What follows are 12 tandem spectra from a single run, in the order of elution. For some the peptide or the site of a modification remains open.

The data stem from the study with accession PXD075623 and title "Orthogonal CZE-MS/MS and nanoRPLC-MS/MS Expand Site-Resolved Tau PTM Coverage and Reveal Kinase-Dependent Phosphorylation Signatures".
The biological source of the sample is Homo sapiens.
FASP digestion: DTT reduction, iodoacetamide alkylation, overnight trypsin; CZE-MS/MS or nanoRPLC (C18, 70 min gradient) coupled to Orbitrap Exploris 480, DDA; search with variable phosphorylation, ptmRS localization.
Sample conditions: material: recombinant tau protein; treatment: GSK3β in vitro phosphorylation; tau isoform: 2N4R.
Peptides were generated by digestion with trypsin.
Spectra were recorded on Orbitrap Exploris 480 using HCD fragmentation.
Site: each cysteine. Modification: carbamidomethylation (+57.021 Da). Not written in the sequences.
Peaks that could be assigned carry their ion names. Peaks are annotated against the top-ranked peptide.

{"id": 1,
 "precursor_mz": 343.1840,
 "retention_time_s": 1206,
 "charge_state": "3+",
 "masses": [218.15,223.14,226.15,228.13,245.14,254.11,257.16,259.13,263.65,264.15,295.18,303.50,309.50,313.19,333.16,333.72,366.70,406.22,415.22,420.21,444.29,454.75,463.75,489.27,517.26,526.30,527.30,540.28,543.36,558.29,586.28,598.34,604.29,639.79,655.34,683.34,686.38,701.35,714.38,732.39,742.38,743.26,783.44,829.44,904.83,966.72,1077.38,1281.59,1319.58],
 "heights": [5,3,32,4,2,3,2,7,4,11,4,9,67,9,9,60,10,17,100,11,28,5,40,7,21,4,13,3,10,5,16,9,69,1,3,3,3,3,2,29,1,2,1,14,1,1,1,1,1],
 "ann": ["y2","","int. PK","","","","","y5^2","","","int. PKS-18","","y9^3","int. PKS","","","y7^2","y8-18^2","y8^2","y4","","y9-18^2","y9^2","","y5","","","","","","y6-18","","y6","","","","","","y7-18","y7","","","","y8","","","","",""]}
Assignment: TPPKSPS(fo)SAK
How sure: 45%
Lower-ranked matches: TPPKSPSS(fo)AK (45%)
Positional isomers that this scan does not fully resolve.

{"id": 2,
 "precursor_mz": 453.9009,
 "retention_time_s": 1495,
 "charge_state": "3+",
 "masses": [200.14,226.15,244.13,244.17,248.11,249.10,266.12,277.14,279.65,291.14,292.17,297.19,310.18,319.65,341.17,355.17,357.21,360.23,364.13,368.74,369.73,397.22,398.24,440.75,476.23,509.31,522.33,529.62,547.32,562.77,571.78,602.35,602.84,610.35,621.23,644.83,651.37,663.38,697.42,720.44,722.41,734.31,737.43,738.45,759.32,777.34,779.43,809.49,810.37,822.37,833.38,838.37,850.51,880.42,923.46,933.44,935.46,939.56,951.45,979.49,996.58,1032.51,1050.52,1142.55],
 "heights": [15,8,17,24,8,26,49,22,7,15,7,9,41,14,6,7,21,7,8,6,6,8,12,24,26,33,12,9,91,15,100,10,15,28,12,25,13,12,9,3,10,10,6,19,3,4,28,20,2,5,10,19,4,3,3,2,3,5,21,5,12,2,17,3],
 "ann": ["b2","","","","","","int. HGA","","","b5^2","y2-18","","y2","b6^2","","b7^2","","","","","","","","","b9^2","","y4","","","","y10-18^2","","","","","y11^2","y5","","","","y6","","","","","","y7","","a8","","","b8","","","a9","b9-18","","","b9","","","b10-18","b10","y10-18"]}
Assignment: AKT(fo)DHGAEIVYK
How sure: 85%
Calculated mass: 1358.6830 Da
Explained intensity: 43%

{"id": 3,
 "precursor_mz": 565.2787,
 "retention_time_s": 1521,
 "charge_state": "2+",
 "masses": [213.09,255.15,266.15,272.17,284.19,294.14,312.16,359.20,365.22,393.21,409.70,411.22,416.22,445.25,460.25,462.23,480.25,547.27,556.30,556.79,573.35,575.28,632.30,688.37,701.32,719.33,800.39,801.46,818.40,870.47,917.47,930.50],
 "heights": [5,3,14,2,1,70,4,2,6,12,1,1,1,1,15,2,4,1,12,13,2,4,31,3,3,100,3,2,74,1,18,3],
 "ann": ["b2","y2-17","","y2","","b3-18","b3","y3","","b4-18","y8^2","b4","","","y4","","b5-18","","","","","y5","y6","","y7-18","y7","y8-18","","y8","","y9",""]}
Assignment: S(fo)PVVSGDTSPR
How sure: 75%
Lower-ranked matches: (fo)-SPVVSGDTSPR (10%)
Positional isomers that this scan does not fully resolve.

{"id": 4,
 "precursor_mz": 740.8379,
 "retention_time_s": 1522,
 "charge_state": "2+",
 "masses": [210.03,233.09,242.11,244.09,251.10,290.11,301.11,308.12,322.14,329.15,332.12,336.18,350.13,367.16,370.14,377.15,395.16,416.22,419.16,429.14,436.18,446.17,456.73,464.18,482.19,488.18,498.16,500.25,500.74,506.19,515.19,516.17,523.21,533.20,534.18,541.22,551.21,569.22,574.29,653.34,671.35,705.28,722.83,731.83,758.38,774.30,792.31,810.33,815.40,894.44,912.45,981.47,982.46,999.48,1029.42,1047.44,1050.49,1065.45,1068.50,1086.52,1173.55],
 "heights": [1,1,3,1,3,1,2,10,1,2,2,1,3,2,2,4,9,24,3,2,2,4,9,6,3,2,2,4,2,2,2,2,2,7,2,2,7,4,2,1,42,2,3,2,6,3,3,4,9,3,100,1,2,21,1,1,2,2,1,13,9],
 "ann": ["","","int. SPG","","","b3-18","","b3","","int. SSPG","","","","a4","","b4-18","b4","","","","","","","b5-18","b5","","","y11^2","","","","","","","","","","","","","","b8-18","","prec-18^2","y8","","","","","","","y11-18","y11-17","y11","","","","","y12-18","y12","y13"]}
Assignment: SGYSSPGSPGTPGSRS
How sure: 90%
Calculated mass: 1479.6590 Da
Explained intensity: 27%

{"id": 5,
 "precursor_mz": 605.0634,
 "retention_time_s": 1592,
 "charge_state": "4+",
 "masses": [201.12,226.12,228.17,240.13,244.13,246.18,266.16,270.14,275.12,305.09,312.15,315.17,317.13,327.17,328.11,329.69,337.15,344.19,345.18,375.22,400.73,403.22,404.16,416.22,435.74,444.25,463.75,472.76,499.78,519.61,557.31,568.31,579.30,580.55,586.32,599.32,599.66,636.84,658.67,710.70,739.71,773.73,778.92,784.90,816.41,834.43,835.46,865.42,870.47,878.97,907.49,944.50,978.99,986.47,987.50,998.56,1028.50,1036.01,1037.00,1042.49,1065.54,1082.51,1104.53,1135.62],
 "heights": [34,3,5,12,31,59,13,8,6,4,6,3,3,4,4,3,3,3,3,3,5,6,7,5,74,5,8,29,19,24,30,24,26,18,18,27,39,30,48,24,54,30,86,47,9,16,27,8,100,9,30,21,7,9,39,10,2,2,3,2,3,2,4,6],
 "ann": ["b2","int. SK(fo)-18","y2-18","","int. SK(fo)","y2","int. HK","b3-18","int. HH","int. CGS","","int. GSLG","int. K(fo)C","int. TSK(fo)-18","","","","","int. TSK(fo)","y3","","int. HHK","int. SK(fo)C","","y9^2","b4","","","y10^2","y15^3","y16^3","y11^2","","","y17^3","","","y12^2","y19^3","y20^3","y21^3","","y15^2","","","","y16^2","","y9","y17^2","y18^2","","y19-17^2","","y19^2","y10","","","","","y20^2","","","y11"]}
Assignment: VTSK(fo)CGSLGNIHHKPGGGQVEVK
How sure: 90%
Calculated mass: 2416.2281 Da
Explained intensity: 72%

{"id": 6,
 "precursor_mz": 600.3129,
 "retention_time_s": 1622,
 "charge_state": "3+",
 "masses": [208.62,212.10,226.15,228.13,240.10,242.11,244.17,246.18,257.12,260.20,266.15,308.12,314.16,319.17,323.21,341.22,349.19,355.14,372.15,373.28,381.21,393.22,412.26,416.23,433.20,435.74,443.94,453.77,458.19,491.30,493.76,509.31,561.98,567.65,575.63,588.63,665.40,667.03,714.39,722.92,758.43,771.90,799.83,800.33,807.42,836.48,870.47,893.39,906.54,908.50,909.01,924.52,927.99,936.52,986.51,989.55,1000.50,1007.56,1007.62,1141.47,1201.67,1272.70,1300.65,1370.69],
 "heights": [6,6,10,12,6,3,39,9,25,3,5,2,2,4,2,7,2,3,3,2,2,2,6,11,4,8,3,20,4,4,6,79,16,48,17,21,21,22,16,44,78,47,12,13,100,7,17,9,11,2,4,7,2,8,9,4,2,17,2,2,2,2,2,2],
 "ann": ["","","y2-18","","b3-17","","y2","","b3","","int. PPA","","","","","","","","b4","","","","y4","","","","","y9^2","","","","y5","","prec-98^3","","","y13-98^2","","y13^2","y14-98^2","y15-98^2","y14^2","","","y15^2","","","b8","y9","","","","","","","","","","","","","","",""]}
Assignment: GQAN(deam)AT(ph)RIPAKTPPAPK
How sure: 80%

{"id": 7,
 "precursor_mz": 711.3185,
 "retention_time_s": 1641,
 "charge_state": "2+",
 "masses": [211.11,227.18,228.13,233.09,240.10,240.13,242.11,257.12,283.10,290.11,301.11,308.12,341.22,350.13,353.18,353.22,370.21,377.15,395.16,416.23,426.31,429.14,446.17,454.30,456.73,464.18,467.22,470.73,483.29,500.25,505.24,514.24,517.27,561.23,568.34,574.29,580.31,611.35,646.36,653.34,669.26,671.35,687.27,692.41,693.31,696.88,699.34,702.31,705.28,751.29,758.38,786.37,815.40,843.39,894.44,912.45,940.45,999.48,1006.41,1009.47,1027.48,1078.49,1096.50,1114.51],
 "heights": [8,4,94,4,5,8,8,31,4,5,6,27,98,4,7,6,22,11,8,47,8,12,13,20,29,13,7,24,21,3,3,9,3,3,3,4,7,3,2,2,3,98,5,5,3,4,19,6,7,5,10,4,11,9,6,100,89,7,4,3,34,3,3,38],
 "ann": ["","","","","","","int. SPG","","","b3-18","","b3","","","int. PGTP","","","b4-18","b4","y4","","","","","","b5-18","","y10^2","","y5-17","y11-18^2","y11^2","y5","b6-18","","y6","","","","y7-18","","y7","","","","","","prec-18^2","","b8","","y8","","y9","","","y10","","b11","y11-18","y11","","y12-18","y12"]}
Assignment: SGYSSPGS(fo)PGTPGSR
How sure: 80%
Lower-ranked matches: SGYSS(fo)PGSPGTPGSR (10%)
Positional isomers that this scan does not fully resolve.

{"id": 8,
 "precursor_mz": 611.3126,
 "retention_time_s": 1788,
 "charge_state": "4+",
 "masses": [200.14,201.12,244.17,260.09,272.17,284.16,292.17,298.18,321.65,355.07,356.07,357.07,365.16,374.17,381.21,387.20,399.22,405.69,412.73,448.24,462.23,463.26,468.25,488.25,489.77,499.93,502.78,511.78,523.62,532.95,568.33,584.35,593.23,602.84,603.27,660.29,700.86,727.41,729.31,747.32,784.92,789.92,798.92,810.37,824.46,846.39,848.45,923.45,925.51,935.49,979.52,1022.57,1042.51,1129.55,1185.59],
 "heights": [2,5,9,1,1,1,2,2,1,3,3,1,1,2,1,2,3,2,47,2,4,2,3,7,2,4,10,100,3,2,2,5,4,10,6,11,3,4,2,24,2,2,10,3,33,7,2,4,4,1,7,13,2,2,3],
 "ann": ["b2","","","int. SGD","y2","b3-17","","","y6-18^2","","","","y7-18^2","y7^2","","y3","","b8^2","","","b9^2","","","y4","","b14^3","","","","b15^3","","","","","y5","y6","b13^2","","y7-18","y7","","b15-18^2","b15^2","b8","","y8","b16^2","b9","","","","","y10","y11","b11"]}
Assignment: AKTDHGAEIVYKSPVVSGDTS(fo)PR
How sure: 80%
Lower-ranked matches: AKTDHGAEIVYKSPVVSGDT(fo)SPR (10%)
Positional isomers that this scan does not fully resolve.

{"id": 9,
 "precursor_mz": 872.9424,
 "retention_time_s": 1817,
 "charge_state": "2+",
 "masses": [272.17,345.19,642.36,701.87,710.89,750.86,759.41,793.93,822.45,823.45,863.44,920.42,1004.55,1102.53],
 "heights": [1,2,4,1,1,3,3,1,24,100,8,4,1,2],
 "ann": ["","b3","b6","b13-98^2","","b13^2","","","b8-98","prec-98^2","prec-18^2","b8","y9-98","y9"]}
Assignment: SRTPSLPT(ph)PPTREPK selected as M+1
How sure: 90%
Calculated mass: 1742.8716 Da
Explained intensity: 96%

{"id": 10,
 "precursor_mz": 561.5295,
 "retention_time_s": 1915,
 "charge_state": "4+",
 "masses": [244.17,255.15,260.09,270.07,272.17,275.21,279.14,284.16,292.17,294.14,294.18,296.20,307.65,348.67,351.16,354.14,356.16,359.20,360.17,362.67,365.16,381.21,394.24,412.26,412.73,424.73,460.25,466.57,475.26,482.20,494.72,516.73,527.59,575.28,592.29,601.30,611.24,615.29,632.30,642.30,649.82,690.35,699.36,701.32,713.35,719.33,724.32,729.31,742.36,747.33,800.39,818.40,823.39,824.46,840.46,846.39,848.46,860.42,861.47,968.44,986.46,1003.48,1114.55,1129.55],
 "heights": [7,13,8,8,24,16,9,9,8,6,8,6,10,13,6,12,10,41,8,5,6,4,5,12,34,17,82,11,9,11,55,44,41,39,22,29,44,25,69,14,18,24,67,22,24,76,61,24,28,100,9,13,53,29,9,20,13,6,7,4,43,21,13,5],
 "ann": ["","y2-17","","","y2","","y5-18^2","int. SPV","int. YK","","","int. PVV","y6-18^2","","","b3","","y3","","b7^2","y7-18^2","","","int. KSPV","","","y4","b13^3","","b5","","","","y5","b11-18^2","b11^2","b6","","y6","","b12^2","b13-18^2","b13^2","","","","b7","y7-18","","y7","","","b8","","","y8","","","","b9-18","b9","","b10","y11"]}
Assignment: TDHGAEIVYKSPVVS(fo)GDTSPR
How sure: 50%
Lower-ranked matches: TDHGAEIVYKS(fo)PVVSGDTSPR (30%)
Positional isomers that this scan does not fully resolve.

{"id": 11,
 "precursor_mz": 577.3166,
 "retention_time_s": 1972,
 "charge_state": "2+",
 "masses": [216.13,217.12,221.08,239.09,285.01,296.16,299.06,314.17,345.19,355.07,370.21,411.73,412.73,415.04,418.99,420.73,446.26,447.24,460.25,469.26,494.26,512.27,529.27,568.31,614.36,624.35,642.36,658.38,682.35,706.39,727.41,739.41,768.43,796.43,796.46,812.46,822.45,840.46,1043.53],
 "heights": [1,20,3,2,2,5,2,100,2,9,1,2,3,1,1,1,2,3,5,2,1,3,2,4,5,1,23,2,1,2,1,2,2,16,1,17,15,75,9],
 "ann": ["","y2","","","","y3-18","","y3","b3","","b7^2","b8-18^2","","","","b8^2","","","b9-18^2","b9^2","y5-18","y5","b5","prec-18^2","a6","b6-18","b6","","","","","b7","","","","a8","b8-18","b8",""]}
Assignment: SRTPSLPTPPT
How sure: 99%
Calculated mass: 1152.6139 Da
Explained intensity: 81%

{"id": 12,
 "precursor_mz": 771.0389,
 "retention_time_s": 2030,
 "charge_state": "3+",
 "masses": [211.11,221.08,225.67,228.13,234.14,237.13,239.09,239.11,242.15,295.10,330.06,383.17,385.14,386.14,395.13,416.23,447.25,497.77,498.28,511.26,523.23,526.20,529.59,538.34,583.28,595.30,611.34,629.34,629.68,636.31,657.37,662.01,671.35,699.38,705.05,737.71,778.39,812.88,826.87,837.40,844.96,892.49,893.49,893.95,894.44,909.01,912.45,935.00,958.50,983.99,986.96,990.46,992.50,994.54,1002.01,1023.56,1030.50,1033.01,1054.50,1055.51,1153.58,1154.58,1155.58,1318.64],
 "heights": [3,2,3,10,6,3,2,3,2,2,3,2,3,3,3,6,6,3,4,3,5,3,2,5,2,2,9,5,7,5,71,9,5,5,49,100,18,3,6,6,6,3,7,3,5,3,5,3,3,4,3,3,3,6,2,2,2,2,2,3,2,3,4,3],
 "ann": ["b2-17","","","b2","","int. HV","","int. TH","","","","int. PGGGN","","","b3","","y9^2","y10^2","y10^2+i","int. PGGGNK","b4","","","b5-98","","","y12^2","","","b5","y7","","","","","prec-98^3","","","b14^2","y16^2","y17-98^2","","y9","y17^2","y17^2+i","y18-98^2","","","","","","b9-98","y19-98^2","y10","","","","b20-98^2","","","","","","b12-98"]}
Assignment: VQS(ph)KIGS(ph)LDNITHVPGGGNKK selected as M+2
How sure: 90%
Calculated mass: 2308.0978 Da
Explained intensity: 61%